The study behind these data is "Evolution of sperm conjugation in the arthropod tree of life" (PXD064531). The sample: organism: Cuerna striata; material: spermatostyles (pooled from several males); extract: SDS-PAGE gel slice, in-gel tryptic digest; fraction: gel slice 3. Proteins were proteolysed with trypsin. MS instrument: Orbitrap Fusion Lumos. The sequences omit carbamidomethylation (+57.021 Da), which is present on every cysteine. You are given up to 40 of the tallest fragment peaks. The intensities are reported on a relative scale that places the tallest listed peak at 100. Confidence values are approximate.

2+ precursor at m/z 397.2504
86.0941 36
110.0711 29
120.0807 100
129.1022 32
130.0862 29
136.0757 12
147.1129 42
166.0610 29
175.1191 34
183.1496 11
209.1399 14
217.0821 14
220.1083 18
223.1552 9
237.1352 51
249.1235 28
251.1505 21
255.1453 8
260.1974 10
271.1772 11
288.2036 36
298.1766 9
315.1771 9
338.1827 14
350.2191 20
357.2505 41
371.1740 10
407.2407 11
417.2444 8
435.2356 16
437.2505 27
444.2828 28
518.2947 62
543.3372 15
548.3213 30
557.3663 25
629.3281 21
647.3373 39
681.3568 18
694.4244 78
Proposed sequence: VHLSPLK, secure
Mods: none
Chemical formula: C37H64N10O9
Mass error: +0.6 ppm
Explained intensity: 47%
Bonds covered: 6 of 6
Observed mass: 792.486 Da
Stretches of unproven order: none
What each peak is:
86.0941 36 ?
110.0711 29 Imm-H
120.0807 100 ?
129.1022 32 y1-H2O
130.0862 29 y1-NH3
136.0757 12 ?
147.1129 42 y1
166.0610 29 ?
175.1191 34 ?
183.1496 11 ?
209.1399 14 a2
217.0821 14 ?
220.1083 18 ?
223.1552 9 internal HL-CO
237.1352 51 b2
249.1235 28 ?
251.1505 21 internal HL
255.1453 8 ?
260.1974 10 y2
271.1772 11 ?
288.2036 36 ?
298.1766 9 internal LSP
315.1771 9 ?
338.1827 14 internal HLS
350.2191 20 b3
357.2505 41 y3
371.1740 10 ?
407.2407 11 ?
417.2444 8 ?
435.2356 16 internal HLSP
437.2505 27 b4
444.2828 28 y4
518.2947 62 ?
543.3372 15 ?
548.3213 30 ?
557.3663 25 y5
629.3281 21 ?
647.3373 39 ?
681.3568 18 ?
694.4244 78 y6